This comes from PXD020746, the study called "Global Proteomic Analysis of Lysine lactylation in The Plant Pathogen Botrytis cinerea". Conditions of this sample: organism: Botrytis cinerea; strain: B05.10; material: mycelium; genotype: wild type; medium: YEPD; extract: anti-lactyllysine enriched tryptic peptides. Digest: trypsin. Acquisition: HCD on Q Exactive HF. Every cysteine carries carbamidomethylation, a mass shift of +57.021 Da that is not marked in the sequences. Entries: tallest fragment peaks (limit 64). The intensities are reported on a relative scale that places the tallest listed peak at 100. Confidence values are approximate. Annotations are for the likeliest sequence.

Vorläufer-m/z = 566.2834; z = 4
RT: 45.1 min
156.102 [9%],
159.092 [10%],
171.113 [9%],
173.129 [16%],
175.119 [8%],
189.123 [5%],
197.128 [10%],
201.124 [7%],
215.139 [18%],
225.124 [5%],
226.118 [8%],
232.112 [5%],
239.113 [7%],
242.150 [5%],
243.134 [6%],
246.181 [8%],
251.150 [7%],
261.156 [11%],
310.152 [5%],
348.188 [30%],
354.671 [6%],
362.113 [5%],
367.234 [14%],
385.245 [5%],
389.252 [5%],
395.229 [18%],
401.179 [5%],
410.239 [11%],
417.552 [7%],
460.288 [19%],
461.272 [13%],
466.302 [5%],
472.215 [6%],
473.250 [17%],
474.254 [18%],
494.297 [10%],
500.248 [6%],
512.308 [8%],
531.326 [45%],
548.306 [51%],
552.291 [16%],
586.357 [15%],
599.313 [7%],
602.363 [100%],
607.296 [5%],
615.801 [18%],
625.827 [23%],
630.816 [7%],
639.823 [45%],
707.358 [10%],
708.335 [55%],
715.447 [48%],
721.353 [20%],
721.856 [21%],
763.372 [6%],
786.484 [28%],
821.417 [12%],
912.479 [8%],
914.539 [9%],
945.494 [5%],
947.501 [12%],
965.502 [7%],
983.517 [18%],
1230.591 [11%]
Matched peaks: immonium W (159.09); y2 (261.16); b3 (310.15); y3 (348.19); y6++ (354.67); internal TIGL (385.25); y4 (461.27); b9++ (473.25); y5 (548.31); b11-H2O++ (630.82); b11++ (639.82); y6 (708.34); b12++ (721.35); b12++ 13C (721.86); y7 (821.42); b9 (945.49)
Leading candidate: ATHTIGLHNWFYLCSLSNK
Reliability: 99%
PTMs: only the fixed ones
Mass error: -0.3 ppm
Bond coverage: 9 of 18
Neutral mass: 2261.104 Da